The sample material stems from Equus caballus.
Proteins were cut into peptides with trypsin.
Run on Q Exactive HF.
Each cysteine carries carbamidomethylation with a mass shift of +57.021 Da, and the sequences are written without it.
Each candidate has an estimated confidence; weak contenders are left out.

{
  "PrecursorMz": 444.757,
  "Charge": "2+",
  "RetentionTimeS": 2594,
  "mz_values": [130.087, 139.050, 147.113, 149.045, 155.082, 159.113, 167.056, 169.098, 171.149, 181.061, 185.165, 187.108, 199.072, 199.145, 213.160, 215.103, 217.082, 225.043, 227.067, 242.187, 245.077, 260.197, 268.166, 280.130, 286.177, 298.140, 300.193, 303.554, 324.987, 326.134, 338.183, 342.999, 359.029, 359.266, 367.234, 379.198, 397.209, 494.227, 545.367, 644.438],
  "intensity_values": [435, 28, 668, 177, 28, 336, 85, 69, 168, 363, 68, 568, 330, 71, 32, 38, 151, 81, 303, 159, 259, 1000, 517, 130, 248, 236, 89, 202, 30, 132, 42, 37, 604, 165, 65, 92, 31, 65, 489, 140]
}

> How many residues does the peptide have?
The peptide has 8 residues.

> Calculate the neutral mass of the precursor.
Using (m/z − 1.00728) × 2, the mass is 887.499 Da.

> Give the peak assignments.
y2 = 260.197, y1 = 147.113, int. VS = 187.108, int. VVS-H2O = 268.166, y5 = 545.367, y1-NH3 = 130.087, int. VS-CO = 159.113, b2-H2O = 227.067, b2 = 245.077, int. VVS = 286.177, int. VV-CO = 171.149, y3 = 359.266, y2-H2O = 242.187, a2 = 217.082, y6 = 644.438, b3-H2O = 326.134, int. SVL = 300.193, int. VV = 199.145, int. VS-H2O = 169.098, int. VL-CO = 185.165, int. DV = 215.103, int. VL = 213.160

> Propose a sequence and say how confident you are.
EDVVSVLK
Assignment confidence: 99%

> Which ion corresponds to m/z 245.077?
The ion at m/z 245.077 is b2, corresponding to the first 2 residues (ED), charge 1+.